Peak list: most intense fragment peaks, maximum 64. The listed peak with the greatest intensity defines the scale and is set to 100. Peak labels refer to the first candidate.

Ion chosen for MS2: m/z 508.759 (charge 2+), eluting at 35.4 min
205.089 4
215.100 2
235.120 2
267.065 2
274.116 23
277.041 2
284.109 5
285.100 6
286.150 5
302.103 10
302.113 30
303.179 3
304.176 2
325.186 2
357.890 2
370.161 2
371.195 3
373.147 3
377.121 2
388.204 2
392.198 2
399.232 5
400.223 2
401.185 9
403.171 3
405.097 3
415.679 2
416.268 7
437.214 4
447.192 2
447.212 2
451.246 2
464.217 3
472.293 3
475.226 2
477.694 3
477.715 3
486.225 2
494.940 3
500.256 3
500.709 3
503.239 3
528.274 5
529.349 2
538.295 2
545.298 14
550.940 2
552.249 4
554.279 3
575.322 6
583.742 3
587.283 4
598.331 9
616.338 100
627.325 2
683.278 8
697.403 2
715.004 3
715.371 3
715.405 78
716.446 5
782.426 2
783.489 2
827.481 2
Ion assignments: y3 +GAR at 303.18, y4 +I at 416.27, y5 +E at 545.30, y6 +A at 616.34, y7 +V at 715.41, y8++ +W at 451.25, b2 +DW at 302.11, b3 +V at 401.19, y3-NH3 at 286.15, y4-NH3 at 399.23, y5-NH3 at 528.27, y6-H2O at 598.33, y7-H2O at 697.40, b2-H2O at 284.11, a2 at 274.12, parent-NH3++ at 500.26
Candidate: DWVAEIGAR - 99%
Elemental formula: C45H69N13O14
Calculated monoisotopic mass: 1015.5087 Da
Intensity explained: 68%
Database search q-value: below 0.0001
Protein: Putative acyl-CoA synthetase CCNA_01223 (CCNA_01223, A0A0H3C605)
Residues: 141-149
Organism: Caulobacter vibrioides

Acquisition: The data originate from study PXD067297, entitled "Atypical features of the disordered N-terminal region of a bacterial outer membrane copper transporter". The sample is from Caulobacter vibrioides NA1000. Sample conditions: strain: NA1000; medium: PYE. Peptides were produced with trypsin as the protease. Data acquired on timsTOF Pro.